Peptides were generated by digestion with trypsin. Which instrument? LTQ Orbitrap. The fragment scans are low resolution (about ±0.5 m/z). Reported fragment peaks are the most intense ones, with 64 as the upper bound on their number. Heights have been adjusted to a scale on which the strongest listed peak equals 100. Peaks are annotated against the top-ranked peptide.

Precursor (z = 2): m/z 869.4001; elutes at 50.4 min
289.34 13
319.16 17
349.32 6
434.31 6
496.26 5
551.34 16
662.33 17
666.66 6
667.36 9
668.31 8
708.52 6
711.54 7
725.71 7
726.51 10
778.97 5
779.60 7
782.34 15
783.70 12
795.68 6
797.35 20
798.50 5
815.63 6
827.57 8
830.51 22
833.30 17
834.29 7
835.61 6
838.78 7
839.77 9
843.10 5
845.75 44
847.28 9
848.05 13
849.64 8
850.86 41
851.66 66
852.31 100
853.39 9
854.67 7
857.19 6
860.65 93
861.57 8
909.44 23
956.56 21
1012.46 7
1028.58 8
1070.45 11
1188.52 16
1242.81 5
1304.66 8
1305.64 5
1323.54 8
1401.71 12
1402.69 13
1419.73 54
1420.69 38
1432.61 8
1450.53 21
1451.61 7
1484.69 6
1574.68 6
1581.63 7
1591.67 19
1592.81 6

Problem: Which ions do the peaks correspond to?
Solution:
319.16  y3
349.32  b3-H2O
434.31  y4
496.26  b4
668.31  y6
708.52  b6-H2O
726.51  b6
782.34  y7
827.57  b7
860.65  precursor-H2O^2
956.56  b8
1012.46  y9
1070.45  b9
1304.66  b11
1305.64  b11 iso1
1401.71  b12-H2O
1402.69  b12-NH3
1419.73  b12
1420.69  b12 iso1
1484.69  y13
1574.68  b14-NH3
1581.63  y14
1591.67  b14
1592.81  b14 iso1

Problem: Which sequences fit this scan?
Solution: RPLETETENSFDGDK
Est. probability: 99%

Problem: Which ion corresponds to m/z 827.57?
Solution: Assignment for m/z 827.57: b7, i.e. the first 7 residues (RPLETET), charge 1+.

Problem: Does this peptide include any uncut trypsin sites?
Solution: Zero.

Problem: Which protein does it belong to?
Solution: CWF19-like protein DRN1 (DRN1, P53255), residues 233 to 247.

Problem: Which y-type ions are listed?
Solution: y3, y4, y6, y7, y9, y13 and y14.